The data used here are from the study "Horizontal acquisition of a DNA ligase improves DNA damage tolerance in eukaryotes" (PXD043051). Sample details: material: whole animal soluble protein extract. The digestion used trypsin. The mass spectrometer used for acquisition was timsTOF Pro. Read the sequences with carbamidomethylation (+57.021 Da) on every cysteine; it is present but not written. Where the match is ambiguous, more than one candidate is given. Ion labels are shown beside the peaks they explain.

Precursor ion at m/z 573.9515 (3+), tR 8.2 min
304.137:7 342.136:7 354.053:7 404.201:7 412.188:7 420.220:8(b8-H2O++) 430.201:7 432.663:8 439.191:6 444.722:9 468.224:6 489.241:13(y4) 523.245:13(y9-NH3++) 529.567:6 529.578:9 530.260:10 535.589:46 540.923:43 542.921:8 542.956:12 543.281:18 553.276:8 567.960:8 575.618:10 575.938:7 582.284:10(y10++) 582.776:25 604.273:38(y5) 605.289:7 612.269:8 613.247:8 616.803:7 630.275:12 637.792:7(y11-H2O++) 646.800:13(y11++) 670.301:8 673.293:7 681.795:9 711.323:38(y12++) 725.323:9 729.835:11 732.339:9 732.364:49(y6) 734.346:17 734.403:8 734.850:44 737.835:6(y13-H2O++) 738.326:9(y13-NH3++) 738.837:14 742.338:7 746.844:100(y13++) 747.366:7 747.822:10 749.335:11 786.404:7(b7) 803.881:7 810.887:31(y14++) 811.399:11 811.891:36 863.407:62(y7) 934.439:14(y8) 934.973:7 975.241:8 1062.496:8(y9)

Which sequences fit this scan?
1. VKAEETQAMKDDAQR, probability 0.99

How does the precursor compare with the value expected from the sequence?
We calculate m/z 573.9492, so the error is +4.0 ppm.

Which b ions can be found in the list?
b7.

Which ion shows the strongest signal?
What appears at m/z 746.844 is y13++, namely the last 13 residues (AEETQAMKDDAQR), charge 2+.

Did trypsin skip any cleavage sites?
2 missed, following K2 and K10.